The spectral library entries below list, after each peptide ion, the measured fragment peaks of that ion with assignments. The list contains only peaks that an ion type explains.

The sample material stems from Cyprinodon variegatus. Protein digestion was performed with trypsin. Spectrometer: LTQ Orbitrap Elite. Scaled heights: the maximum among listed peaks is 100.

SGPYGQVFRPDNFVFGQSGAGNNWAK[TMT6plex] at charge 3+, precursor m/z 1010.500
120.081 66 Imm-F
230.171 75 whole tag
242.114 22 b(3)
327.131 21 internal PDN
376.276 78 y(1)
446.204 24 internal PYGQ
447.313 100 y(2)
633.394 44 y(3)
689.325 14 b(7)
747.434 15 y(4)
918.503 14 y(6)
992.489 28 b(9)
1046.556 27 y(8)
1133.588 29 y(9)
1204.566 40 b(11)
1318.632 25 b(12)
1564.754 26 b(14)
Certainty: almost certain

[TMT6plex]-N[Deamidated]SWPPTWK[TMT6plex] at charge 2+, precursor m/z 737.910
159.092 17 Imm-W
230.170 100 whole tag
345.197 77 b(1)
376.276 35 y(1)
432.229 43 b(2)
562.356 22 y(2)
590.313 32 a(3)
618.308 20 b(3)
663.401 13 y(3)
760.456 46 y(4)
857.509 56 y(5)
Certainty: almost certain

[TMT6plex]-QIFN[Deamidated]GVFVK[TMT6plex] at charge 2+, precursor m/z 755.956
120.081 11 Imm-F
230.171 100 whole tag
330.234 43 a(1)
358.229 60 b(1)
376.276 26 y(1)
471.313 27 b(2)
475.346 13 y(2)
618.382 12 b(3)
622.414 18 y(3)
721.485 7 y(4)
733.410 27 b(4)
778.499 27 y(5)
790.431 6 b(5)
893.526 17 y(6)
Certainty: almost certain

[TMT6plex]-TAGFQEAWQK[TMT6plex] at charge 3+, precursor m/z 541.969
101.071 16 Imm-Q
102.055 11 Imm-E
120.081 46 Imm-F
159.092 74 Imm-W
230.170 33 whole tag
258.108 4 internal QE
331.218 12 b(1)
376.276 54 y(1)
402.255 15 b(2)
431.281 4 a(3)
459.277 100 b(3)
486.325 4 y(2)-H2O
487.308 24 y(2)-NH3
504.334 59 y(2)
578.350 41 a(4)
606.345 59 b(4)
690.413 24 y(3)
706.408 16 a(5)
734.403 40 b(5)
761.450 8 y(4)
835.449 13 a(6)
863.446 32 b(6)
906.491 3 a(7)
934.480 11 b(7)
Certainty: almost certain

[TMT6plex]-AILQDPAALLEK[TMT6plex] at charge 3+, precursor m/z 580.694
141.102 6 internal PA-CO
169.097 6 internal PA
230.170 23 whole tag
244.093 5 internal QD
301.208 7 b(1)
376.276 23 y(1)
386.297 5 a(2)
414.291 30 b(2)
487.308 6 y(2)-H2O
505.319 29 y(2)
527.375 24 b(3)
618.403 23 y(3)
655.436 8 b(4)
731.487 10 y(4)
770.460 100 b(5)
802.518 4 y(5)
938.548 9 b(7)
1009.581 10 b(8)
Certainty: almost certain